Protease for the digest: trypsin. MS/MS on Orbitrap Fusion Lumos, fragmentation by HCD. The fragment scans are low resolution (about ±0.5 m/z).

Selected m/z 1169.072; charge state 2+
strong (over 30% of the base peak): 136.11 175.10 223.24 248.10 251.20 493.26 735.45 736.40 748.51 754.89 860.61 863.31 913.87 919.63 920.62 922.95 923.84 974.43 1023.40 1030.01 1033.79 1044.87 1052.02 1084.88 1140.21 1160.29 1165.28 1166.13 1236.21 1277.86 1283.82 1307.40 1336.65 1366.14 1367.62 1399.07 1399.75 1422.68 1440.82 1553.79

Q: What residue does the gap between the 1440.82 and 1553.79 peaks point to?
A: A gap of 112.97 fits leucine or isoleucine (L/I), residue mass 113.08.

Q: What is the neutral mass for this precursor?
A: Neutral mass: 2336.129 Da; formula: (m/z − 1.00728) × 2.

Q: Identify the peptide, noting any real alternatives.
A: FTDEYQLYEDIGKGAFSVVR - 99%

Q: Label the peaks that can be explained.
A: 136.11 immonium Y, 175.10 y1, 493.26 b4, 735.45 y7, 920.62 y9, 922.95 y16++, 1033.79 y10, 1160.29 p-H2O++, 1277.86 y12, 1440.82 y13, 1553.79 y14

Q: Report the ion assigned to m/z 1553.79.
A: mz=1553.79; ion=y14; description=the last 14 residues (LYEDIGKGAFSVVR), charge 1+

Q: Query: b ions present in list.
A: b4.